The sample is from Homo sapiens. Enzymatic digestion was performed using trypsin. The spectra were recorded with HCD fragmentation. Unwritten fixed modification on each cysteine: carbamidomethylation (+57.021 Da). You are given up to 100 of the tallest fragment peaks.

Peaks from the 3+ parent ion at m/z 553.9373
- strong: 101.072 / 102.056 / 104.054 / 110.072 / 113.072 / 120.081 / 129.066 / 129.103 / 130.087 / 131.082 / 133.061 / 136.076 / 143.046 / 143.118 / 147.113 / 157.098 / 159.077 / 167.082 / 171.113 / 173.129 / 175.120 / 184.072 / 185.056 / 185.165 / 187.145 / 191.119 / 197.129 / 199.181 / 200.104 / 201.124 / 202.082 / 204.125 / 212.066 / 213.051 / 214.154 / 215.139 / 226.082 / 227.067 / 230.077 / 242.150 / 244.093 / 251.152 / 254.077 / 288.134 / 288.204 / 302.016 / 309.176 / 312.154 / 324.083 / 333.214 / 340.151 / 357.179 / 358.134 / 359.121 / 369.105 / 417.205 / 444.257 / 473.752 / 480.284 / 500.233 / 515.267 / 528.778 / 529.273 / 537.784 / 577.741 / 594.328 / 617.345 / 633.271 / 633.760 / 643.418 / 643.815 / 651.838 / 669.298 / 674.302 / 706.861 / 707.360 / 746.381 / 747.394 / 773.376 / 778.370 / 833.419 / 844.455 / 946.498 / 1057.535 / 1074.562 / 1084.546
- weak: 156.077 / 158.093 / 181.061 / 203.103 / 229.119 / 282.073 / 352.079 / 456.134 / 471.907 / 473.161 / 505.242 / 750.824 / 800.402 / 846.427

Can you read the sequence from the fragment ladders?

At charge 3+, a precursor m/z of 553.9373 gives a neutral mass of 1658.790 Da.

Starting from water plus a proton (19.018), the y series reads from the C-terminus:
y1 147.113: +128.095 = K
y3 333.214: +186.101 = perhaps S + V (order unknown)
y4 480.284: +147.070 = F
y5 617.345: +137.061 = H
y6 746.381: +129.036 = E
y7 833.419: +87.038 = S
y8 946.498: +113.079 = L/I
y9 1074.562: +128.064 = Q
Mass difference, last y ion to MH+: 585.24 = an unread stretch

With a proton (1.007) as the starting point, the b ladder from the N-terminus reads:
b2 230.077: +229.070 = perhaps D + N (order unknown)
b3 358.134: +128.057 = Q
b4 473.161: +115.027 = D

b 473.161 plus y 1074.562 differs from the neutral mass plus two protons by 113.08 = L/I

Partial sequence: [229.070 Da]QDLQLSEHF[186.101 Da]K. Mass does not tell L from I, so L stands for either.

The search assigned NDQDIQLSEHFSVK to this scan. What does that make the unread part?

ND weighs 229.070, for the gap of 229.070.
SV weighs 186.100, for the gap of 186.101.
The peptide's calculated mass is 1658.790 Da.

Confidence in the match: 0.99
Identified fragments: imm F = 120.081, y7 = 833.419, y1 = 147.113, y1-H2O = 129.103, y9-NH3 2+ = 529.273, y8 = 946.498, y1-NH3 = 130.087, int(LS) = 201.124, imm H = 110.072, imm Q = 101.072, b2 = 230.077, int(DQ) = 244.093, a2 = 202.082, y9-H2O 2+ = 528.778, y5 = 617.345, y8 2+ = 473.752, int(IQ) = 242.150, int(QDI) = 357.179, y6 = 746.381, y4 = 480.284, int(LS-CO) = 173.129, y9 = 1074.562, y7 2+ = 417.205, y12-NH3 2+ = 707.360, int(DQD) = 359.121, y9-NH3 = 1057.535, y3 = 333.214, imm E = 102.056, y13 2+ = 773.376, b2-NH3 = 213.051, y11 2+ = 651.838, int(IQ-CO) = 214.154, b2-H2O = 212.066, y9 2+ = 537.784, y10 2+ = 594.328, y12-H2O 2+ = 706.861, b3 = 358.134, y5 2+ = 309.176, b4-NH3 = 456.134, b4 = 473.161, int(DI) = 229.119